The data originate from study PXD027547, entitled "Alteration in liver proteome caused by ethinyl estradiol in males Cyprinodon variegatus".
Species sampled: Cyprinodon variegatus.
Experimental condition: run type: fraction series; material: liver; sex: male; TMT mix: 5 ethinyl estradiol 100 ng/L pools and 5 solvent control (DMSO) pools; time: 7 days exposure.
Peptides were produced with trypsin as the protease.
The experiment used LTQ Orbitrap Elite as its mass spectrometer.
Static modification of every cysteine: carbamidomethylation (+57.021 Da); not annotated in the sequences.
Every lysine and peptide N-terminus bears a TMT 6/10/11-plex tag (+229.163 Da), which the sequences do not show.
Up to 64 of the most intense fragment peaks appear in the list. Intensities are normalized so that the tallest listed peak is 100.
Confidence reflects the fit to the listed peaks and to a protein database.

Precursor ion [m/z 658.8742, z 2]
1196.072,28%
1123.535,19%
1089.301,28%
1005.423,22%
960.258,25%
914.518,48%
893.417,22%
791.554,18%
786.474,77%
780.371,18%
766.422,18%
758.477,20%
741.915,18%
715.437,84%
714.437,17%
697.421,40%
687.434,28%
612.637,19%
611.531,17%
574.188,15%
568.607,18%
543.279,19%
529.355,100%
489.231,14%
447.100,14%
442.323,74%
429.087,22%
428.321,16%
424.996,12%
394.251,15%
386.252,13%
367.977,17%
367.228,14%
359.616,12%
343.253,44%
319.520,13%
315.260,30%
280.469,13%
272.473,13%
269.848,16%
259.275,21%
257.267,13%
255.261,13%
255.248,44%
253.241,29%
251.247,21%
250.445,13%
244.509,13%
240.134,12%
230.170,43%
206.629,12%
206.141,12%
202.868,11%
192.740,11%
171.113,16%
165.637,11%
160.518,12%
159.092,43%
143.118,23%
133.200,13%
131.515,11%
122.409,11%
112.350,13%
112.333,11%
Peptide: IVSWAQVGLD 98%
Modifications: only the fixed ones; Chemical formula: C58[13C]4H98N13[15N]O17; Calculated mass: 1315.7339 Da; Mass error: -0.0 ppm; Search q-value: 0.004; Measured neutral mass: 1315.734 Da
Annotation:
1196.072,28% ?
1123.535,19% ?
1089.301,28% ?
1005.423,22% ?
960.258,25% ?
914.518,48% b6
893.417,22% ?
791.554,18% ?
786.474,77% b5
780.371,18% ?
766.422,18% ?
758.477,20% a5
741.915,18% ?
715.437,84% b4
714.437,17% ?
697.421,40% b4-18
687.434,28% ?
612.637,19% ?
611.531,17% ?
574.188,15% ?
568.607,18% ?
543.279,19% ?
529.355,100% b3
489.231,14% ?
447.100,14% ?
442.323,74% b2
429.087,22% ?
428.321,16% ?
424.996,12% ?
394.251,15% ?
386.252,13% ?
367.977,17% ?
367.228,14% ?
359.616,12% ?
343.253,44% b1
319.520,13% ?
315.260,30% a1
280.469,13% ?
272.473,13% ?
269.848,16% ?
259.275,21% ?
257.267,13% ?
255.261,13% ?
255.248,44% ?
253.241,29% ?
251.247,21% ?
250.445,13% ?
244.509,13% ?
240.134,12% ?
230.170,43% whole tag
206.629,12% ?
206.141,12% ?
202.868,11% ?
192.740,11% ?
171.113,16% ?
165.637,11% ?
160.518,12% ?
159.092,43% imm(W)
143.118,23% ?
133.200,13% ?
131.515,11% ?
122.409,11% ?
112.350,13% ?
112.333,11% ?